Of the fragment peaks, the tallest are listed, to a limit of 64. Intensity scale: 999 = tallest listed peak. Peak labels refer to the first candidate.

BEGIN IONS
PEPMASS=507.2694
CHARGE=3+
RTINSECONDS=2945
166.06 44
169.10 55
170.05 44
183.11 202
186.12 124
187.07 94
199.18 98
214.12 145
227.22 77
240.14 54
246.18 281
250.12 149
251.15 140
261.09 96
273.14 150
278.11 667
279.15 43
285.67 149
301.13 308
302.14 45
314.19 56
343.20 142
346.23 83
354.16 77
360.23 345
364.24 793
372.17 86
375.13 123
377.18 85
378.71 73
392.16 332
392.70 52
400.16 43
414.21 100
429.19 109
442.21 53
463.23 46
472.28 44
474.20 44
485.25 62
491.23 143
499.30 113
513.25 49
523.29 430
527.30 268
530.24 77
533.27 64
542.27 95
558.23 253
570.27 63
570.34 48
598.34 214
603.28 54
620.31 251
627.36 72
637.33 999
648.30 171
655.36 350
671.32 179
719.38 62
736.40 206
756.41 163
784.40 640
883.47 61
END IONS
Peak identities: 246.18 y2 | 360.23 y3 | 523.29 y4 | 637.33 y5 | 736.40 y6 | 364.24 b3 | 527.30 b4 | 598.34 b5 | 655.36 b6 | 784.40 b7 | 392.70 b7++ | 883.47 b8 | 343.20 y3-NH3 | 620.31 y5-NH3 | 719.38 y6-NH3 | 570.27 y10-NH3++ | 346.23 b3-H2O | 199.18 a2 | 499.30 a4 | 570.34 a5 | 627.36 a6 | 756.41 a7 | 186.12 int VN-CO | 187.07 int GE | 214.12 int VN | 250.12 int NY-CO | 251.15 int IH | 273.14 int HY-CO | 278.11 int NY | 301.13 int HY | 372.17 int HYA | 377.18 int VNY | 392.16 int NYN | 414.21 int IHY | 429.19 int HYAG | 485.25 int IHYA | 491.23 int VNYN
Best hit: LIHYAGEVNYNVK (99%)
Mods: none; Elemental formula: C70H106N18O20; Precursor error: +2.2 ppm; Share of listed intensity explained: 78%; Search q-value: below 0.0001; From protein: Unconventional myosin-Ic (myo1cb, A0A286Y9H2); Precursor neutral mass: 1518.786 Da

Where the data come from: Taxonomy: Danio rerio. Digestion: trypsin. Fragmentation technique: HCD.